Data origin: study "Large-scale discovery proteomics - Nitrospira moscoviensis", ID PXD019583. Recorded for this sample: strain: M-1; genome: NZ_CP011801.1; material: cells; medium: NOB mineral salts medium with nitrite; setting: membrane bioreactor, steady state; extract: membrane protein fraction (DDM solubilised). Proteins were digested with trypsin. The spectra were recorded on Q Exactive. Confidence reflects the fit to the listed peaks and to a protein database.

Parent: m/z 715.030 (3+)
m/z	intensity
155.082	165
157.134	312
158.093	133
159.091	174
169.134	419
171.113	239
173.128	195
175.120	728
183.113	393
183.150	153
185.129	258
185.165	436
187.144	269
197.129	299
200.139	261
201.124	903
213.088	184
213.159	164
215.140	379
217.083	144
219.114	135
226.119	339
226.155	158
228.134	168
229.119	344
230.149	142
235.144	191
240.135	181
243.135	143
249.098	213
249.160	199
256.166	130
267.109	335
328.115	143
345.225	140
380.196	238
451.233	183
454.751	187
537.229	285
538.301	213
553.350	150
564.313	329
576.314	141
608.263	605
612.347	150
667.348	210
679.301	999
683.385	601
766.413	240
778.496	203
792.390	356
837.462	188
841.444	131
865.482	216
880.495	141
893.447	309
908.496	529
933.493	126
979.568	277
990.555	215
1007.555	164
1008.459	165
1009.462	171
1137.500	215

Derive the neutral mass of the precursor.
2142.068 Da, where the mass equals 3 times (m/z − 1.00728).

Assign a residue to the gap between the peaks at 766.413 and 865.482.
The gap amounts to 99.069; the matching residue is valine (V) at residue mass 99.068.

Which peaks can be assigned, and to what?
175.120 y1 | 226.119 b4 2+ | 267.109 b2 | 564.313 b5 | 766.413 y6 | 380.196 b3 | 865.482 y7 | 249.098 b2-H2O | 538.301 y4 | 667.348 y5 | 451.233 b4 | 158.093 y1-NH3

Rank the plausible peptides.
EHIALPVNEQM(ox)VVELYSR (0.90)

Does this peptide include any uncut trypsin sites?
It has none.